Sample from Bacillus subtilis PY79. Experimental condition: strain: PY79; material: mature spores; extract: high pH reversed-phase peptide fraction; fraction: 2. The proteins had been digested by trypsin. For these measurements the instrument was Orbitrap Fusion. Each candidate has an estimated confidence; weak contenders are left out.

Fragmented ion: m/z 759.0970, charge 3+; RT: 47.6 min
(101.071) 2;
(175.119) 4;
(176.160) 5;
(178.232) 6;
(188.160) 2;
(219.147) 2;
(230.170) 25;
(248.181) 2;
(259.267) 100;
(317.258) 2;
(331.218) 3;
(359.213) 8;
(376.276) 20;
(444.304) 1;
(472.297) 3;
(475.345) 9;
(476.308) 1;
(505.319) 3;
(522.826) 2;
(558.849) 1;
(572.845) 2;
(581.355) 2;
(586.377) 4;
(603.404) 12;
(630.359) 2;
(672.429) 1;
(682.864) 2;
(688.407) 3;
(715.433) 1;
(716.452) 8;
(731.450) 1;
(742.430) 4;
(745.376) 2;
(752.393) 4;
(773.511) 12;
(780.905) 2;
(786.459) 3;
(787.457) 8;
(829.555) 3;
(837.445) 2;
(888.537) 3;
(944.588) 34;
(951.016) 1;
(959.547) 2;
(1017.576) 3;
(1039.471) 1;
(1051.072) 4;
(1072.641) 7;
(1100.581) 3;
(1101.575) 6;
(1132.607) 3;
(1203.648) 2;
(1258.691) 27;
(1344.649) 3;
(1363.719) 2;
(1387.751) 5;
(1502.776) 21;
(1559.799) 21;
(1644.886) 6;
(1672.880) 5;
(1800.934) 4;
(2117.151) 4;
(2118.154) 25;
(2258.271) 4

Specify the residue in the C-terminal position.
The residue is lysine (K).

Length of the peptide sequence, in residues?
Residue count: 14.

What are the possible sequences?
- (tmt)-EIK(tmt)DQADEN(deam)GIQVK(tmt) | almost certain

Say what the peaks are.
m/z 944.588: b4
m/z 230.170: cleaved tag
m/z 1502.776: b9
m/z 1559.799: b10
m/z 376.276: y1
m/z 773.511: y5
m/z 603.404: y3
m/z 475.345: y2
m/z 359.213: b1
m/z 1072.641: b5
m/z 1644.886: a11
m/z 1387.751: b8
m/z 1672.880: b11
m/z 1800.934: b12
m/z 586.377: y3-NH3
m/z 888.537: y6
m/z 1132.607: y8
m/z 829.555: b3
m/z 1017.576: y7
m/z 331.218: a1
m/z 472.297: b2
m/z 101.071: imm Q
m/z 1203.648: y9
m/z 444.304: a2

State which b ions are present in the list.
b1, b2, b3, b4, b5, b8, b9, b10, b11 and b12.

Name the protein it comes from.
Ribosomal silencing factor RsfS (rsfS, P54457), residues 54 to 67.

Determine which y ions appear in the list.
y1, y2, y3, y5, y6, y7, y8 and y9.